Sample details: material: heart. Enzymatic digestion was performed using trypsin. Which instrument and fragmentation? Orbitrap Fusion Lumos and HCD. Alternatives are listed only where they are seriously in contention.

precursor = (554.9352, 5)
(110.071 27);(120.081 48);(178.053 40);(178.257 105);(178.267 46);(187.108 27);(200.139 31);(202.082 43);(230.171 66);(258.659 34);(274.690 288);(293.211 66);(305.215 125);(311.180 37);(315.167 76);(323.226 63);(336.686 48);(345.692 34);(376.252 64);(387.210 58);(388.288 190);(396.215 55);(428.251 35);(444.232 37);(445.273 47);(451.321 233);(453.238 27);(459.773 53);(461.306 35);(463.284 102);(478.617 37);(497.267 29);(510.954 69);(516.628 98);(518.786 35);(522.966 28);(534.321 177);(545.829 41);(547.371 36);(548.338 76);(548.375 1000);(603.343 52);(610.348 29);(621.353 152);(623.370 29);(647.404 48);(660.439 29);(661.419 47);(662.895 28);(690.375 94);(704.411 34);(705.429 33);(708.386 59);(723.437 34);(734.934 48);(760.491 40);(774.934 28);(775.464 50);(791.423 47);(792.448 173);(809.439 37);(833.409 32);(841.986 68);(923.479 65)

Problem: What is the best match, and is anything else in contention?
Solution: (tmtpro)-ASASSTNLK(tmtpro)DVLSNLIPK(tmtpro) (confidence 0.99)

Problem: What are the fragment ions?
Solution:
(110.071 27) unknown;(120.081 48) unknown;(178.053 40) unknown;(178.257 105) unknown;(178.267 46) unknown;(187.108 27) unknown;(200.139 31) unknown;(202.082 43) internal SN;(230.171 66) unknown;(258.659 34) unknown;(274.690 288) y2++;(293.211 66) unknown;(305.215 125) whole tag;(311.180 37) unknown;(315.167 76) internal LSN;(323.226 63) unknown;(336.686 48) unknown;(345.692 34) unknown;(376.252 64) b1;(387.210 58) unknown;(388.288 190) unknown;(396.215 55) unknown;(428.251 35) internal LSNL;(444.232 37) unknown;(445.273 47) b2-H2O;(451.321 233) y1;(453.238 27) unknown;(459.773 53) unknown;(461.306 35) unknown;(463.284 102) b2;(478.617 37) unknown;(497.267 29) unknown;(510.954 69) unknown;(516.628 98) unknown;(518.786 35) unknown;(522.966 28) unknown;(534.321 177) b3;(545.829 41) unknown;(547.371 36) unknown;(548.338 76) internal K(tmtpro)D;(548.375 1000) y2;(603.343 52) b4-H2O;(610.348 29) unknown;(621.353 152) b4;(623.370 29) unknown;(647.404 48) internal K(tmtpro)DV;(660.439 29) internal NLK(tmtpro);(661.419 47) internal LK(tmtpro)D;(662.895 28) unknown;(690.375 94) b5-H2O;(704.411 34) unknown;(705.429 33) unknown;(708.386 59) b5;(723.437 34) unknown;(734.934 48) b9++;(760.491 40) internal LK(tmtpro)DV;(774.934 28) unknown;(775.464 50) internal NLK(tmtpro)D;(791.423 47) b6-H2O;(792.448 173) b10++;(809.439 37) b6;(833.409 32) unknown;(841.986 68) b11++;(923.479 65) b7

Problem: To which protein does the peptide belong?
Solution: Citrate synthase, mitochondrial (Cs, Q9CZU6), residues 26 to 43.